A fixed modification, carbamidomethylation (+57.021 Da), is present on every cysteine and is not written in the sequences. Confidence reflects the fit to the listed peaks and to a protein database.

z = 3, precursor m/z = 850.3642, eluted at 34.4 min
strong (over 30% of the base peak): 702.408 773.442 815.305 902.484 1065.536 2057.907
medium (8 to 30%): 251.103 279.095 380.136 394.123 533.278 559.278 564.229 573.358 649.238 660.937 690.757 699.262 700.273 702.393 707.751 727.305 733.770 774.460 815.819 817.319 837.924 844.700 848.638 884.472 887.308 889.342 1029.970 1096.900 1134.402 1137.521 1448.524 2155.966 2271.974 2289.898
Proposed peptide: DYDVAYHDDSDTSYEAEDVVIK 99%
Precursor mass error: -2.3 ppm
Bonds covered: 11 of 21
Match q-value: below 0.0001
Source protein: Nucleotidyltransferase family protein (CCNA_03330, A0A0H3CBB4)
Taxon: Caulobacter vibrioides
Order not shown by the fragments: D1-Y2, V4-A5, H7-T12, D18-V20, I21-K22
Fragment ions: a2 (251.103); b2 (279.095); b3 (394.123); y9++ (533.278); b5 (564.229); y5 (573.358); b12++ (699.262); y6 (702.408); b6 (727.305); b13-H2O++ (733.770); y7 (773.442); b14-H2O++ (815.305); p-NH3+++ (844.700); y8-H2O (884.472); y8 (902.484); y9 (1065.536); y19 (2155.966); b20 (2289.898)

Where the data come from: Taxon: Caulobacter vibrioides NA1000. Conditions of this sample: strain: NA1000; material: whole cells. The sample was digested using trypsin. Spectra were acquired on timsTOF Pro.